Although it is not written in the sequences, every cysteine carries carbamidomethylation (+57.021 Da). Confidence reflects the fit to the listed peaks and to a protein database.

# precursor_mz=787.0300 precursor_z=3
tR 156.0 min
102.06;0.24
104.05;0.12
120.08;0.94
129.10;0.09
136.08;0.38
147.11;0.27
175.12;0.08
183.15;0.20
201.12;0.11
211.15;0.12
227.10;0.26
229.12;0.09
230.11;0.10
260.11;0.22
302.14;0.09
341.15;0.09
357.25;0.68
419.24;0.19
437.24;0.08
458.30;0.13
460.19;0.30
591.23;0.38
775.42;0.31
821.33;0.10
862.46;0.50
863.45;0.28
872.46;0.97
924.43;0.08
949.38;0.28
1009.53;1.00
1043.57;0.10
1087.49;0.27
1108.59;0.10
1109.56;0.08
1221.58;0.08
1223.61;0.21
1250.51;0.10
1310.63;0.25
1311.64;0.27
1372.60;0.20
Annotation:
m/z 147.11: y1
m/z 357.25: y3
m/z 458.30: y4
m/z 775.42: y7
m/z 862.46: y8
m/z 1009.53: y9
m/z 1108.59: y10
m/z 1223.61: y11
m/z 260.11: b2
m/z 460.19: b4
m/z 591.23: b5
m/z 949.38: b8
m/z 1250.51: b11
m/z 129.10: y1-H2O
m/z 183.15: int PI-CO
m/z 201.12: int EV-CO
m/z 211.15: int PI
m/z 229.12: int EV
m/z 230.11: int TQ
m/z 302.14: int VSD
m/z 102.06: immonium E
m/z 104.05: immonium M
m/z 120.08: immonium F
ID: MQEAMTQEVSDVFSDTTTPIK at M+1 (confidence 0.65); else MQEAMTQ[+0.9840]EVSDVFSDTTTPIK (confidence 0.25)
A deamidated peptide is hard to tell from a heavier isotope of the unmodified one.

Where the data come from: The sample derives from Homo sapiens. The sample: material: cell line. Digestion: trypsin. Ions fragmented via HCD.